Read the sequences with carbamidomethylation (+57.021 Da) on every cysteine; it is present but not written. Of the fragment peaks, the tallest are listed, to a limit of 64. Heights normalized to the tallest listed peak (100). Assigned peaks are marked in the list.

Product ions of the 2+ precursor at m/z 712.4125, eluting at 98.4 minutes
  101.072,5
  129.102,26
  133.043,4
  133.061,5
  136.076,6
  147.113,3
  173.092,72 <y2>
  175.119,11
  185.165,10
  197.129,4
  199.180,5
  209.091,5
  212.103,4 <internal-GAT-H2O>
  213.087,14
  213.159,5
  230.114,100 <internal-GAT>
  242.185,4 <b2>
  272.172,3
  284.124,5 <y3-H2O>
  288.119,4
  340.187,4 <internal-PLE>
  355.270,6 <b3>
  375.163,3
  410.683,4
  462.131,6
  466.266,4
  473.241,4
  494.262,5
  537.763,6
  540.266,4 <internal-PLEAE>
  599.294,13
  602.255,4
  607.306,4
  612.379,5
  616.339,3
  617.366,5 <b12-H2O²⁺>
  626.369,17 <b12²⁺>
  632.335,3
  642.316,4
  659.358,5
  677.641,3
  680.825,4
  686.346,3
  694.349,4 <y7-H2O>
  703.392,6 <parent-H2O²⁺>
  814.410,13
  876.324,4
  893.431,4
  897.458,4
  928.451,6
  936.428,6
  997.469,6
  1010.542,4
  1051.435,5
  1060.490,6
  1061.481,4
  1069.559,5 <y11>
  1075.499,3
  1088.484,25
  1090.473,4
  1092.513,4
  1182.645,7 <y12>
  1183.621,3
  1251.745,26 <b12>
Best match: KLIGATKPLEAEPG
How sure: outside chance, 35%

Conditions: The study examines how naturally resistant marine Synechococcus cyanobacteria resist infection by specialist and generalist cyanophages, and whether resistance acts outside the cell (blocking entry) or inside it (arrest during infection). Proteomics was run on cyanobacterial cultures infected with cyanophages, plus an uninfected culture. The sample: organism: Synechococcus; treatment: cyanophage infection. The protease used was trypsin. The spectra come from Q Exactive, and fragmentation was by HCD.